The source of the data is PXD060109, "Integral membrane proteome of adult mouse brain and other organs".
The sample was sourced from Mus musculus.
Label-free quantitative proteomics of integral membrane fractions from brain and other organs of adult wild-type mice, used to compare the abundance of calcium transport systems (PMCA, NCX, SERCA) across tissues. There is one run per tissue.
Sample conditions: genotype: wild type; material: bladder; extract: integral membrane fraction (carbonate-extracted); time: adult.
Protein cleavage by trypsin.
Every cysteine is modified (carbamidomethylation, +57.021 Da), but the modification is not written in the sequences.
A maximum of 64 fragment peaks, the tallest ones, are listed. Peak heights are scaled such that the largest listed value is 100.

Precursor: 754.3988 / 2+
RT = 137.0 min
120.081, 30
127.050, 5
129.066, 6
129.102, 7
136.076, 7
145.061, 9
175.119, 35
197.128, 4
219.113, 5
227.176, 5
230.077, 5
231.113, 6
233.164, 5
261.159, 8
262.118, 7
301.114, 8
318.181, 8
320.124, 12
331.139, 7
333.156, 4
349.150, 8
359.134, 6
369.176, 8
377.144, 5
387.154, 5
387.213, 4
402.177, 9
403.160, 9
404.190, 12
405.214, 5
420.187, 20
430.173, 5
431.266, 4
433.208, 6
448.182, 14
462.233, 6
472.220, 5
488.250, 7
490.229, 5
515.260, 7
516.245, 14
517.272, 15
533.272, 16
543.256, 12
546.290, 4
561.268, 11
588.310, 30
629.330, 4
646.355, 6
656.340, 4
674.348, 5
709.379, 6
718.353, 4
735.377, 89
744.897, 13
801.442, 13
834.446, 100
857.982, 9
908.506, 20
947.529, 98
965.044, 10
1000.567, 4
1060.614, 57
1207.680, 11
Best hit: AGN[Deamidated]GFLLVFAINDR
Confidence: confident
Mods: deamidation on N3
Calculated monoisotopic mass: 1506.7831 Da
Intensity explained: 74%
Source protein: Ras-related protein R-Ras (Rras, P10833)
Stretches of unproven order: A1-G2, N3-G4, N12-D13
Identified fragments:
- y1, 175.119
- y3, 404.190
- y4, 517.272
- y5, 588.310
- y6, 735.377
- y7, 834.446
- y8, 947.529
- y9, 1060.614
- y10, 1207.680
- b2, 129.066
- b4, 301.114
- b5, 448.182
- b6, 561.268
- b7, 674.348
- y6-NH3, 718.353
- b5-H2O, 430.173
- b6-H2O, 543.256
- b7-H2O, 656.340
- a5, 420.187
- a6, 533.272
- a7, 646.355
- internal FA, 219.113
- internal LL, 227.176
- internal ND, 230.077
- internal FL-CO, 233.164
- internal FL, 261.159
- internal GFL, 318.181
- internal N[Deamidated]GF, 320.124
- internal GN[Deamidated]GF, 377.144
- internal GFLL, 431.266
- internal N[Deamidated]GFL, 433.208
- imm. F, 120.081